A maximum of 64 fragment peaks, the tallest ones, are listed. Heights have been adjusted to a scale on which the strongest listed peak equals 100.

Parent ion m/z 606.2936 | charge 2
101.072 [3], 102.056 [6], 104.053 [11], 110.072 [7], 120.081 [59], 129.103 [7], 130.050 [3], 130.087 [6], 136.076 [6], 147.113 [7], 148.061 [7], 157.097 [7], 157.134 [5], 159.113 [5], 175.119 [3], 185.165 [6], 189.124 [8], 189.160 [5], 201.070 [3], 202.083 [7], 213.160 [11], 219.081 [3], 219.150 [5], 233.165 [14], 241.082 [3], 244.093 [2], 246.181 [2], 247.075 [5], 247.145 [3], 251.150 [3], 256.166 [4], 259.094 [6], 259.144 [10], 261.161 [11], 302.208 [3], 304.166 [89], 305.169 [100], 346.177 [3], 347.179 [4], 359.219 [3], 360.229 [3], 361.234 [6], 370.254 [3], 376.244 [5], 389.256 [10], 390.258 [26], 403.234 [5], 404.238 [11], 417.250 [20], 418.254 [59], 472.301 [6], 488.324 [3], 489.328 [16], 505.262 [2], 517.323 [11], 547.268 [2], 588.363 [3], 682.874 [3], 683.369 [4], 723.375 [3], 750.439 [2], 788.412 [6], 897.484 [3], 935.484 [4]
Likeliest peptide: VFYHLGAFEE, probability 0.60
Observed mass: 1210.573 Da
Fragment annotation:
102.056: imm. E
110.072: imm. H
120.081: imm. F
130.050: y1-H2O
136.076: imm. Y
148.061: y1
219.150: a2
247.145: b2
259.094: y2-H2O
547.268: b4
788.412: b7
935.484: b8

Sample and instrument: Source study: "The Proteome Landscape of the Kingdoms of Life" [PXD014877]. A survey of the proteomes of about 100 taxonomically diverse organisms from all kingdoms of life (bacteria, archaea, protists, fungi, plants, animals), measured with one standardized workflow using a microstructured chromatography column. Eukaryotic digests were split into 8 high-pH reversed-phase fractions, while prokaryotes were measured as single runs. The data are used to compare proteome composition across species and to train peptide property prediction. Sample conditions: organism: Gallus gallus; fraction: high-pH fraction 7. Proteolysis was carried out with trypsin. Mass spectrometer Q Exactive, fragmentation HCD.